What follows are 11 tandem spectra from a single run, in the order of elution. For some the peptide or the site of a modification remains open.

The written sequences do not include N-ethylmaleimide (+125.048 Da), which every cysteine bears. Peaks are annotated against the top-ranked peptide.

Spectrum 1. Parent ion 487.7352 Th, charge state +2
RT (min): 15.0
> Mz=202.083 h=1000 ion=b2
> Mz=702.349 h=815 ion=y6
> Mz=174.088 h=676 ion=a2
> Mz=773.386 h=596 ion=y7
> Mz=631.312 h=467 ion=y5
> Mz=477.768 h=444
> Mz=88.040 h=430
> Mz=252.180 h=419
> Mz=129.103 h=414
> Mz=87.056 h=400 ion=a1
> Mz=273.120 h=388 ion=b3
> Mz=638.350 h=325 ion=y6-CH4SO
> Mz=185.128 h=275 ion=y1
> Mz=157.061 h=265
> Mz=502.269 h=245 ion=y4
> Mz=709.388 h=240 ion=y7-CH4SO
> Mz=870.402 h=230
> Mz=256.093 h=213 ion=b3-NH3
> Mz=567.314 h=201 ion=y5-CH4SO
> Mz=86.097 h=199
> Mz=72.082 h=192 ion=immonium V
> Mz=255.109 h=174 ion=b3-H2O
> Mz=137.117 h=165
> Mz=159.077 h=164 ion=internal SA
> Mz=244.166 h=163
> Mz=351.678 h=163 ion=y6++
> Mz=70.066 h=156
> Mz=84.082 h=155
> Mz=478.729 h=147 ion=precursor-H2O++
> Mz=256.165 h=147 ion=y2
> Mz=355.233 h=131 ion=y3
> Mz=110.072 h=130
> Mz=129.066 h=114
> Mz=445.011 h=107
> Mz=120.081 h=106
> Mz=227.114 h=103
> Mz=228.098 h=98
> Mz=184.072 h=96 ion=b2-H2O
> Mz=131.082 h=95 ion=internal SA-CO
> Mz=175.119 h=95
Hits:
1. NSAAEM(ox)VAR(+10) [99%]
Formula: C31[13C]6H65N9[15N]4O15S
Stretches of unproven order: N1-S2

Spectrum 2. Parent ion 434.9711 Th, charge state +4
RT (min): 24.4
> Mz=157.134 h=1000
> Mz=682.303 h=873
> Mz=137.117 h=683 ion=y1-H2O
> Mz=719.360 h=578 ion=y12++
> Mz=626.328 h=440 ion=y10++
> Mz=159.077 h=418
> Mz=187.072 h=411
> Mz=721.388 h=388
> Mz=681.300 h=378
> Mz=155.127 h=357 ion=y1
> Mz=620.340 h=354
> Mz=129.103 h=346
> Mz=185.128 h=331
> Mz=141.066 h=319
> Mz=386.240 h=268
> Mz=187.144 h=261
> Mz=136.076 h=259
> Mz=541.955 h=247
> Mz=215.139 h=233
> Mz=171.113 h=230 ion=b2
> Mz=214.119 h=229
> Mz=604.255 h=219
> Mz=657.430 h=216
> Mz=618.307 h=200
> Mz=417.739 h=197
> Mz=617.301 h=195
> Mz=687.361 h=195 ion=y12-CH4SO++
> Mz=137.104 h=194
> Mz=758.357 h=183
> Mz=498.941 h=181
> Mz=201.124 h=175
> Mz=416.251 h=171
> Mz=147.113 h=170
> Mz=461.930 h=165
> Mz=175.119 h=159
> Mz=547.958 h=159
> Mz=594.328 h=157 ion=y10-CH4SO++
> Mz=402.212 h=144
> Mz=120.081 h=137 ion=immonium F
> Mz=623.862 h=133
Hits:
1. LGEGEGNM(ox)TK(+8)EEFK(+8)K(+8) [60%]

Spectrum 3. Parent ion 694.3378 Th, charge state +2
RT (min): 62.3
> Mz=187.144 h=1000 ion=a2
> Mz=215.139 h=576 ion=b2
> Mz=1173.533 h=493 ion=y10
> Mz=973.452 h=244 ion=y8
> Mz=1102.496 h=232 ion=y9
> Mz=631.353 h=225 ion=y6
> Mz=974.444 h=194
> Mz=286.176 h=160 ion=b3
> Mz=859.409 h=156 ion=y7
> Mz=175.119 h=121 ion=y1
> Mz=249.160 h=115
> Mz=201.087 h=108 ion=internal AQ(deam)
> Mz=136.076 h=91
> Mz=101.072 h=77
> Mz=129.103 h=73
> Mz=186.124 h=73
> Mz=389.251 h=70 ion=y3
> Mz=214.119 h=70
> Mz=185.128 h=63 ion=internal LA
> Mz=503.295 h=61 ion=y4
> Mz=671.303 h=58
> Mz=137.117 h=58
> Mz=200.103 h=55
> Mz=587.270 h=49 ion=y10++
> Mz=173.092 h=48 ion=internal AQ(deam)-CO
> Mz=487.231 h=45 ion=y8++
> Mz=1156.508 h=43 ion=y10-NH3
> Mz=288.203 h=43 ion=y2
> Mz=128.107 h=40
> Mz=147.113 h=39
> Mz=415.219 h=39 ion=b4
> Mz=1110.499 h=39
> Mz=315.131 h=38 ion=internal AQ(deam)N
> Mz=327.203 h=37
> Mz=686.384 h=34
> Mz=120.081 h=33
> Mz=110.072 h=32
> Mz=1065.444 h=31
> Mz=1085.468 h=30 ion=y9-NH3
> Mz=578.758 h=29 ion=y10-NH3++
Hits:
1. TLAQ(deam)NCGANTIR [98%]
Formula: C56H94N18O21S
Stretches of unproven order: T1-L2, G7-A8

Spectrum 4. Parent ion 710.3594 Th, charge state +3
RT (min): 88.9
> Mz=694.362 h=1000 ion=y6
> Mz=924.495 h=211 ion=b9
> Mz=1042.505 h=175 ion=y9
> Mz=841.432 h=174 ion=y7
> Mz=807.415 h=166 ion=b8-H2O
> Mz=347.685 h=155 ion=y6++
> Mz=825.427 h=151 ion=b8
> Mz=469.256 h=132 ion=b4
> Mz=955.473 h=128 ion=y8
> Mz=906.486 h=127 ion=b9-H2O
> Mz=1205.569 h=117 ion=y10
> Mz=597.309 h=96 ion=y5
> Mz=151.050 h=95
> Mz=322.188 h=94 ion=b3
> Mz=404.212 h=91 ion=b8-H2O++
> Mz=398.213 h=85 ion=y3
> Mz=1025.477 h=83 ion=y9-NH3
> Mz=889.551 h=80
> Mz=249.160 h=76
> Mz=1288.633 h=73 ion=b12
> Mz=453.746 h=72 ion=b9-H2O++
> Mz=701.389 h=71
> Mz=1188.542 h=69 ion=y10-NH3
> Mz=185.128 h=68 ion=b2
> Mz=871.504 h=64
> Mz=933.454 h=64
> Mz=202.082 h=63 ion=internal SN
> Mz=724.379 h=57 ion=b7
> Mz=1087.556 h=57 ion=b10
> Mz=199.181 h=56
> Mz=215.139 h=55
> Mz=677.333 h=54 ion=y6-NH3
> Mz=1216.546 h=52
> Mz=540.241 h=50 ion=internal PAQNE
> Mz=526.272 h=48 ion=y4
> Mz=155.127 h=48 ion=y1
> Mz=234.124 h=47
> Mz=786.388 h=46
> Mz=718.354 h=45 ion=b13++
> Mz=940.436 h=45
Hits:
1. LAHFPSATVYSNFPAQNEK(+8) [99%]
Formula: C91[13C]6H141N23[15N]2O29
Stretches of unproven order: L1-A2, P5-A7, N17-E18

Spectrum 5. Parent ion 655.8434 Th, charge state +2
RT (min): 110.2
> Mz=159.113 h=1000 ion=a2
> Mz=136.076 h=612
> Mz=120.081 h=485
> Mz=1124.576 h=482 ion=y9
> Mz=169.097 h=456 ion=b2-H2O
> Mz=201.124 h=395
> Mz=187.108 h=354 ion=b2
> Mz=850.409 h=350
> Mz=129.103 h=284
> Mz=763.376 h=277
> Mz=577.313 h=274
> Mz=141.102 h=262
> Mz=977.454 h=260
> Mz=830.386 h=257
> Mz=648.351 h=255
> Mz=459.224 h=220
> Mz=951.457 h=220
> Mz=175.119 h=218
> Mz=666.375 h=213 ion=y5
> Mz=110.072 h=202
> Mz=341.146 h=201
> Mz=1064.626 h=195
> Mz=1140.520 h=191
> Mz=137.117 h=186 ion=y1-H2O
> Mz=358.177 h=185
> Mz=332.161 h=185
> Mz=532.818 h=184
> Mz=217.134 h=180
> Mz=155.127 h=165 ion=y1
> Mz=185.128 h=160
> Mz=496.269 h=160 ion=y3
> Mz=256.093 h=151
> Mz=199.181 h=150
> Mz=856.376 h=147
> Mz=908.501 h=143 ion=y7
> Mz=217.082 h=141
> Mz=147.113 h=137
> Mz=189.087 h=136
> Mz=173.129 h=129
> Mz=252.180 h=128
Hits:
1. SVSEEIGILCK(+8) [99%]
Formula: C50[13C]6H95N11[15N]2O20S
Stretches of unproven order: S1-V2, S3-E4, E5-I6, G7-I8, L9-C10

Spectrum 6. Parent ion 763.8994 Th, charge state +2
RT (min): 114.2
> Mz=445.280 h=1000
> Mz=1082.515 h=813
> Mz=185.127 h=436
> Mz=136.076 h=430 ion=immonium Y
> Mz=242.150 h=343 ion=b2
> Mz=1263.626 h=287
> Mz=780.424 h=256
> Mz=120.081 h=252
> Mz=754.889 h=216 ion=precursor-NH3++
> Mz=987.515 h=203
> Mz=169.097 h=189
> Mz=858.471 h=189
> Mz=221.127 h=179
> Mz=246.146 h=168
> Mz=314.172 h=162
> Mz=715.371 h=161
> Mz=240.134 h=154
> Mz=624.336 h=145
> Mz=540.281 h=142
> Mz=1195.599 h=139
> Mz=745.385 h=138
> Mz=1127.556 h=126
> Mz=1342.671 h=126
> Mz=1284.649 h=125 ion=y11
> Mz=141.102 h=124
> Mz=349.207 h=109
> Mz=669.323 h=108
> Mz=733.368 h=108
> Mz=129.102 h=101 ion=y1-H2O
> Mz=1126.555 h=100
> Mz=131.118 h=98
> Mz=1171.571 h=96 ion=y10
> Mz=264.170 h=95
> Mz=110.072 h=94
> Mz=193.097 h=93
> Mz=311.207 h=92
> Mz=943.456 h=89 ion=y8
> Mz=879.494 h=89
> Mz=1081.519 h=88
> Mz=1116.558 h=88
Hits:
1. LQIDLNGLTYM(ox)TK via the M+1 peak [50%]

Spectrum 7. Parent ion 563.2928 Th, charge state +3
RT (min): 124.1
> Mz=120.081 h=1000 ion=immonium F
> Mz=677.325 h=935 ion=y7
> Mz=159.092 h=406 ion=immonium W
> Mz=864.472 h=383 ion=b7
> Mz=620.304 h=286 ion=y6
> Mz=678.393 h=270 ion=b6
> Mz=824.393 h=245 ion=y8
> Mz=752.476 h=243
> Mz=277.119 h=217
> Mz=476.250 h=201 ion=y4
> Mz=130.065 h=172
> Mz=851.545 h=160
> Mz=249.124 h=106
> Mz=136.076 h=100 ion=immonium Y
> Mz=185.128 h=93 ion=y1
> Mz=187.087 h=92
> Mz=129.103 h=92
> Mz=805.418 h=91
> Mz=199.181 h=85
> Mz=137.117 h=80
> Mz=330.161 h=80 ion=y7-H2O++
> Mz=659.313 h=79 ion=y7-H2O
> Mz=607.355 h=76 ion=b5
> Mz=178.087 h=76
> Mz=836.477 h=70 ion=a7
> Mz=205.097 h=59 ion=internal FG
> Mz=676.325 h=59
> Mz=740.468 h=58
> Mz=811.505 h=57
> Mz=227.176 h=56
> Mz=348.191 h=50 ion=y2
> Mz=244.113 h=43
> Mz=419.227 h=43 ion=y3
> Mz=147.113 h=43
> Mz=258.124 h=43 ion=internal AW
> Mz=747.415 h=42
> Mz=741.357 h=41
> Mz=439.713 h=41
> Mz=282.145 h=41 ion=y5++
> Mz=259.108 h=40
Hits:
1. K(+8)LDLEAWFGGSGAYR(+10) [99%]
Formula: C65[13C]12H112N14[15N]6O22
Stretches of unproven order: K1-E5

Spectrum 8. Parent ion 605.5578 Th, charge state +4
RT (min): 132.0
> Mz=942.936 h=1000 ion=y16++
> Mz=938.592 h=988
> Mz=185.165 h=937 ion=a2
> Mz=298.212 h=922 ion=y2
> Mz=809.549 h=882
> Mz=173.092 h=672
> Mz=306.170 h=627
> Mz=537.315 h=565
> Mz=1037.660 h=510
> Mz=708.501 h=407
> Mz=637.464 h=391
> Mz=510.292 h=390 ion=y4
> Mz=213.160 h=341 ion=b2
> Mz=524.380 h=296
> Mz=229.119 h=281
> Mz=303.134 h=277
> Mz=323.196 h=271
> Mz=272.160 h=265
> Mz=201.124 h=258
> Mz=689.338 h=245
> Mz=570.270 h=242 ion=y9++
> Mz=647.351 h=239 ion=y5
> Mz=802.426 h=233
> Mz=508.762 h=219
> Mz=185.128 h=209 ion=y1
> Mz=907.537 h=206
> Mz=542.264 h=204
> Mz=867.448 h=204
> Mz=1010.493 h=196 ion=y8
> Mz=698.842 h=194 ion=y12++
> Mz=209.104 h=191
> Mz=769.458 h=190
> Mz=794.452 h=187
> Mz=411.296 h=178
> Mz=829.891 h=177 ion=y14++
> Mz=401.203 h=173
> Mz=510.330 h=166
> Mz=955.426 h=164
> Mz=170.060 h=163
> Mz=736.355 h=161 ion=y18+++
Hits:
1. LVWK(+8)PEDFGSLESFEHPDLR(+10) [99%]
Formula: C99[13C]12H161N21[15N]6O33
Stretches of unproven order: L1-V2, W3-K4, P5-E6, D7-F8, G9-L11, S13-E15, P17-D18

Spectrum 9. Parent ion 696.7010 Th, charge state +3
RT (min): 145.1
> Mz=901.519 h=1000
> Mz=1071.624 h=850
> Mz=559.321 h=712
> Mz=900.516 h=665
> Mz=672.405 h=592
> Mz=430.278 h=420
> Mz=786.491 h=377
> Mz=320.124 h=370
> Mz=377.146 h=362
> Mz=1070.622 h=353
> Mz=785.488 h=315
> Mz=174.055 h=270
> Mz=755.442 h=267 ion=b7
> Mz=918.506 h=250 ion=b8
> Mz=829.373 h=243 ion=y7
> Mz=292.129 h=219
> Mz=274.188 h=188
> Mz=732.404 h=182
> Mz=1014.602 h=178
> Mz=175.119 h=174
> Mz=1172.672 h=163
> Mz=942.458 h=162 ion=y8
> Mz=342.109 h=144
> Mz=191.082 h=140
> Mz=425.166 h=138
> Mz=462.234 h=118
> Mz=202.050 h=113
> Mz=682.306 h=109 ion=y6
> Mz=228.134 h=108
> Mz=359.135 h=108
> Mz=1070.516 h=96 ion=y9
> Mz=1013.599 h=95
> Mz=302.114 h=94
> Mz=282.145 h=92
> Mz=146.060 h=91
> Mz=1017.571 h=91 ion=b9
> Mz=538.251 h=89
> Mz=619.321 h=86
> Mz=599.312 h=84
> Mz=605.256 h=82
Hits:
1. RIVGSIEYVQLFFDESGK via the M+1 peak [90%]
Formula: C96H147N23O29
Stretches of unproven order: R1-E7, F13-K18

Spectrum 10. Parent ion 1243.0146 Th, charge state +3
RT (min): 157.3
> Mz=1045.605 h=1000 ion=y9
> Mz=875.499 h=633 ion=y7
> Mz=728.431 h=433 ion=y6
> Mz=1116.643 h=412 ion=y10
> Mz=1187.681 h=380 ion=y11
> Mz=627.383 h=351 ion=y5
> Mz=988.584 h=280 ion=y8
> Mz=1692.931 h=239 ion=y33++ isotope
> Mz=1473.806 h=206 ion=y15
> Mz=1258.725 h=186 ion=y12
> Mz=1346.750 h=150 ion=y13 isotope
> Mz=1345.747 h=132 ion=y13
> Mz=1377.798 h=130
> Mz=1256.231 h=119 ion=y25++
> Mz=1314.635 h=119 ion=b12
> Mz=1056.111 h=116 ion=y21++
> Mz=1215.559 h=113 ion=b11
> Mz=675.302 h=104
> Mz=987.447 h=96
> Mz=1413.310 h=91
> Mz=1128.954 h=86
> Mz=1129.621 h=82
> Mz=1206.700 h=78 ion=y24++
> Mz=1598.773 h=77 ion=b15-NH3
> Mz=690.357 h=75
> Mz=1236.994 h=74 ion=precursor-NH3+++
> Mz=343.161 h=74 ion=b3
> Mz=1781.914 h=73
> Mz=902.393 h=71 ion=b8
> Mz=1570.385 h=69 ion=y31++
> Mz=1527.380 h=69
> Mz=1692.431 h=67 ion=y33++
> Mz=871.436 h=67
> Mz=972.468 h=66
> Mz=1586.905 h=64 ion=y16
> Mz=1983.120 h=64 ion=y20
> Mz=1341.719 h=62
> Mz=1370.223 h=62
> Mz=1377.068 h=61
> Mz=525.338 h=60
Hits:
1. DINPM(ox)SDLAEIVSTIKPSVLIGASAAAGIFTPEILR via the M+1 peak [98%]
Formula: C166H277N41O53S
Stretches of unproven order: D1-N3, P4-M5, S6-L8, A9-I11, S13-I15, P17-L20, G22-A23, P32-R36

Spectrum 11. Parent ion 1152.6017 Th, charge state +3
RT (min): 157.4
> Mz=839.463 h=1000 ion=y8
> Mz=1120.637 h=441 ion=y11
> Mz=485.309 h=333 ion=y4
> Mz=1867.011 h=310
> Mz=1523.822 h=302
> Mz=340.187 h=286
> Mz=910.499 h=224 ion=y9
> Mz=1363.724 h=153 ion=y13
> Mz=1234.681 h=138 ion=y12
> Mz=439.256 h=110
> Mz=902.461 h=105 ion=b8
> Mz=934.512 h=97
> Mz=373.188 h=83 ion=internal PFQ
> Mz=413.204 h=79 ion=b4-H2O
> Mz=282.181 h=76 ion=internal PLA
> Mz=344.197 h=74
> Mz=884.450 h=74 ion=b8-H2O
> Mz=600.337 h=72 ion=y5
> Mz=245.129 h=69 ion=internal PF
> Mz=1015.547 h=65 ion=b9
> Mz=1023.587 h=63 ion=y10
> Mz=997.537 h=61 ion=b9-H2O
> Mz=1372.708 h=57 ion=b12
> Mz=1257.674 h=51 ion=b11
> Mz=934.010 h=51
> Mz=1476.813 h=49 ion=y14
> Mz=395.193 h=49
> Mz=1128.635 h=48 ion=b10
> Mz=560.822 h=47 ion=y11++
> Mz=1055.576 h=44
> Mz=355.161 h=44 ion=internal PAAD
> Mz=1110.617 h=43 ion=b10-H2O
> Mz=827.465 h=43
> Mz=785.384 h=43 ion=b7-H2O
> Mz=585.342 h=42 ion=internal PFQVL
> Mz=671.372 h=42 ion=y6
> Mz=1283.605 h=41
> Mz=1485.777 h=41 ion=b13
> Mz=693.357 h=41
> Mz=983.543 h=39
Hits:
1. EVTTPFQVLLEDISGNSFIENPLAPAADPQLK via the M+2 peak [95%]
2. EVTTPFQVLLEDISGN(deam)SFIENPLAPAADPQLK via the M+1 peak [5%]
Formula: C156H245N37O51
Stretches of unproven order: E1-V8, S14-F18, P25-A26, P29-K32

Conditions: This sample is of Drosophila melanogaster origin. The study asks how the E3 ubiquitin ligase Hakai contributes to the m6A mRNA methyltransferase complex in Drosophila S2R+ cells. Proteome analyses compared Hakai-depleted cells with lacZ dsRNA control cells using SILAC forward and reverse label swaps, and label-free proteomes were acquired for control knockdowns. Recorded for this sample: strain: S2R+; material: cells; silac mix: Hakai knockdown (heavy) vs lacZ control knockdown (light), forward. The sample was digested using trypsin. Spectra were recorded on Q Exactive Plus using HCD fragmentation.